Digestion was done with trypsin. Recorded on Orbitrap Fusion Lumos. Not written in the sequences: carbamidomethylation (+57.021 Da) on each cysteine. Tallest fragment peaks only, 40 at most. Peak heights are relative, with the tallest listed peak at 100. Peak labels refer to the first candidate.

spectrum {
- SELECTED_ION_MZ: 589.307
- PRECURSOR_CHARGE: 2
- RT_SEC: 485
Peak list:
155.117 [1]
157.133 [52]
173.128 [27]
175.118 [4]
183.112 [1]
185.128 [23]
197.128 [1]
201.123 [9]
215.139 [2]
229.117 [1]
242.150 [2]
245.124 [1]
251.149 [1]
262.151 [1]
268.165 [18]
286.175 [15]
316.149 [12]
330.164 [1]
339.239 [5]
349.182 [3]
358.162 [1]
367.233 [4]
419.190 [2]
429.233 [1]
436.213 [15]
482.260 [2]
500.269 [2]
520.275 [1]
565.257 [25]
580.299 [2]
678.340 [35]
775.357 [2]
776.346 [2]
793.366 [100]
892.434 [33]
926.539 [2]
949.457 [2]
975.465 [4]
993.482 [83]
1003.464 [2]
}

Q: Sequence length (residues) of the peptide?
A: Residues: 11.

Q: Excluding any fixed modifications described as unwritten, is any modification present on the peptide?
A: The answer is no.

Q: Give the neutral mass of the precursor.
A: 1176.599 Da, obtained as 2 × (m/z − 1.00728).

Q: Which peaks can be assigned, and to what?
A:
ion	m/z
y1 +R	175.12
y2 +S	262.15
y3 +S	349.18
y4 +S	436.21
y5 +E	565.26
y6 +I	678.34
y7 +D	793.37
y8 +V	892.43
y9 +T	993.48
b2 +AI	185.13
b3 +T	286.18
b5 +VD	500.27
y2-NH3	245.12
y4-NH3	419.19
y7-H2O	775.36
y7-NH3	776.35
y9-H2O	975.47
b3-H2O	268.17
b4-H2O	367.23
b5-H2O	482.26
a2	157.13
parent-H2O 2+	580.30
internal TV-CO	173.13
internal TV-H2O	183.11
internal IT-H2O	197.13
internal TV	201.12
internal IT	215.14
internal DI	229.12
internal TVD	316.15
internal IES	330.16
internal DIE	358.16
internal ITVD	429.23

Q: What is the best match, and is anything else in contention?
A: AITVDIESSSR (high)

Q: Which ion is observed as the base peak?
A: Ion: y7. m/z: 793.366. Corresponds to the last 7 residues (DIESSSR), charge 1+.